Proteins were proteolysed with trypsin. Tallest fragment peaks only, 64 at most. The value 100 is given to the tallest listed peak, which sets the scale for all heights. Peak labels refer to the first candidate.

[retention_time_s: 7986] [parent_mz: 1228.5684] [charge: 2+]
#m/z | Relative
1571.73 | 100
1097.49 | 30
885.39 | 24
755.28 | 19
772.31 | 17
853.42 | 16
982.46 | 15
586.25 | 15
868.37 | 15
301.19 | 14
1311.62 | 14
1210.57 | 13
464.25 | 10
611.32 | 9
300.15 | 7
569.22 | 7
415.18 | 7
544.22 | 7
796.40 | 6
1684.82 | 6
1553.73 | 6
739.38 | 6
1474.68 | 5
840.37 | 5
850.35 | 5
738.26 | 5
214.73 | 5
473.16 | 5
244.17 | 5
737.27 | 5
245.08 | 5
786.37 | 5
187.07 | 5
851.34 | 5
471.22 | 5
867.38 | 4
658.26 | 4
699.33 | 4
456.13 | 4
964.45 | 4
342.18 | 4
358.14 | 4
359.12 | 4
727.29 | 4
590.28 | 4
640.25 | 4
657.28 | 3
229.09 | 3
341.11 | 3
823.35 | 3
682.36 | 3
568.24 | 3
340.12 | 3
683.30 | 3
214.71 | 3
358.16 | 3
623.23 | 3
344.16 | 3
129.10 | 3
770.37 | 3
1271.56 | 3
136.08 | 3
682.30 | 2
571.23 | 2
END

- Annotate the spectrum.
  y1-H2O 129.10 | imm Y 136.08 | b2 187.07 | NN internal 229.09 | y2 244.17 | DE internal 245.08 | b3 300.15 | y3 301.19 | ENN-H2O internal 340.12 | DEN-H2O internal 341.11 | NNL internal 342.18 | ENN internal 358.14 | LDE internal 358.16 | DEN internal 359.12 | b4 415.18 | y4 464.25 | ENNL internal 471.22 | DENN internal 473.16 | b5 544.22 | PYTID internal 590.28 | y5 611.32 | b6-H2O 640.25 | b6 658.26 | y6 682.36 | y7 739.38 | b7-NH3 755.28 | b7 772.31 | y15++ 786.37 | y8 796.40 | y9 853.42 | b8-H2O 867.38 | b8-NH3 868.37 | b8 885.39 | y11 1097.49 | y12 1210.57 | y13 1311.62 | y15-H2O 1553.73 | y15 1571.73 | y16 1684.82

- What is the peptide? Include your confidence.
  DALDENNLPYTIDEGGGAFYGPK (prob. 99%)

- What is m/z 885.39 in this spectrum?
  m/z 885.39, ion b8, the first 8 residues (DALDENNL), charge 1+.

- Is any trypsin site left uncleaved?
  The peptide contains none.